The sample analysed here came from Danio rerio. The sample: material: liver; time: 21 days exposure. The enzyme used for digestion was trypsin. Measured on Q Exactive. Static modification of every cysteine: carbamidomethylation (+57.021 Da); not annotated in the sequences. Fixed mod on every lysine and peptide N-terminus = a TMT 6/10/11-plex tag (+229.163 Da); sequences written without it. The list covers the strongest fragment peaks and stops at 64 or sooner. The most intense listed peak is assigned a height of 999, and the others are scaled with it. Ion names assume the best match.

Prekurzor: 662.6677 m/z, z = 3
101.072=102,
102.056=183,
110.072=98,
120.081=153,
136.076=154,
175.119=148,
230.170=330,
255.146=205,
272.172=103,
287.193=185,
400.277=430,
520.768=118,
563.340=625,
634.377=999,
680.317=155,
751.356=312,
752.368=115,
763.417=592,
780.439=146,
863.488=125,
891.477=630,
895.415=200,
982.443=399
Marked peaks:
- 101.072: Q immonium
- 102.056: E immonium
- 120.081: F immonium
- 136.076: Y immonium
- 175.119: y(1)
- 230.170: cleaved tag
- 255.146: y(2)-NH3
- 272.172: y(2)
- 287.193: b(1)
- 400.277: b(2)
- 563.340: b(3)
- 634.377: b(4)
- 680.317: y(5)
- 751.356: y(6)
- 763.417: b(5)
- 863.488: a(6)
- 891.477: b(6)
- 895.415: y(8)
- 982.443: y(9)
Rank 1: GLYAEQLSGSAFTCPR, probability 99%
Theoretical neutral mass: 1984.9880 Da
Error: -3.4 ppm
Explained intensity: 93%
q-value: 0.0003
Taxon: Danio rerio
Observed mass: 1984.981 Da
Specificity: one end was not made by the enzyme